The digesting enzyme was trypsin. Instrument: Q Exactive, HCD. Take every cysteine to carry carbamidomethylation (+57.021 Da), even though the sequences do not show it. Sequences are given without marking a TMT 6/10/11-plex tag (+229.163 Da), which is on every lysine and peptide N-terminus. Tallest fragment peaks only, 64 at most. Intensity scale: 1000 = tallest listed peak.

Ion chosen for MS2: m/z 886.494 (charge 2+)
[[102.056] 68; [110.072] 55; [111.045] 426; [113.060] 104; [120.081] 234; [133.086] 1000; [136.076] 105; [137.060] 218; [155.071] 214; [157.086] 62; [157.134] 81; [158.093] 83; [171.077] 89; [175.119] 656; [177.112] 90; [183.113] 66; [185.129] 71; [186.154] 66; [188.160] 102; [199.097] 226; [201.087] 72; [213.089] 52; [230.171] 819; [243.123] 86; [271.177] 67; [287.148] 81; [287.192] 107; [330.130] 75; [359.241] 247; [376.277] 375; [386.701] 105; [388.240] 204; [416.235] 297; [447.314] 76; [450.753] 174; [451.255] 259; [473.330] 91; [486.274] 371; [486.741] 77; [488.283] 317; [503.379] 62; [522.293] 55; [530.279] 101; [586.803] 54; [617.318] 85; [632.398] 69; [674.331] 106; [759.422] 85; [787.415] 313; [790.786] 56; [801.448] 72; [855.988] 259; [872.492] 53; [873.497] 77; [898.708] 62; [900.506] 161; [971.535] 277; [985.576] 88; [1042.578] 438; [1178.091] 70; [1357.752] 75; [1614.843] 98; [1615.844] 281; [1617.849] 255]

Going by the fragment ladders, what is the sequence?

Given a precursor m/z of 886.494 and a charge of 2+, the neutral mass equals 1770.973 Da.

y series, reading in from the C-terminus, initial value water plus a proton (19.018):
y1 175.119: +156.101 = R
y3 359.241: +184.122 = a gap that fits A + L/I (order open)
y4 488.283: +129.042 = E
y? 801.448: +313.165 = a gap, left open
y? 872.492: +71.044 = A
y? 985.576: +113.084 = L/I
Taking the last y ion from MH+ leaves 786.40 = a gap, left open

Starting from a proton (1.007), the b series reads from the N-terminus:
b1 287.192: +286.185 = G with the terminal +229.16
b2 416.235: +129.043 = E
b? 530.279: +114.044 = a gap consistent with N, or G + G
b? 617.318: +87.039 = S
b? 674.331: +57.013 = G
b? 787.415: +113.084 = L/I
b? 900.506: +113.091 = L/I
b? 971.535: +71.029 = A
b? 1042.578: +71.043 = A

Across the two ladders, b 1042.578 to the complement of y 488.283: 242.13 = a gap that fits E + L/I (order open)

That gives GE[114.044 Da]SGLLAA[242.13 Da]E[184.122 Da]R; these steps do not settle the rest. Read L as L or I.

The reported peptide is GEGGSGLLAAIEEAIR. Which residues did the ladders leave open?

114.044 Da is GG, whose residues add up to 114.043.
242.13 Da is IE, whose residues add up to 242.127.
184.122 Da is AI, whose residues add up to 184.121.
The whole peptide comes to 1770.968 Da, against 1770.973 measured.

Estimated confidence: 0.99
What each peak is:
102.06: imm(E)
158.09: y1-17
175.12: y1
230.17: tag ion
271.18: y2-17
287.19: b1
330.13: EEA internal
359.24: y3
388.24: a2
416.24: b2
488.28: y4
530.28: b4
617.32: b5
674.33: b6
759.42: a7
787.42: b7
801.45: y7
872.49: y8
900.51: b8
971.54: b9
985.58: y9
1042.58: b10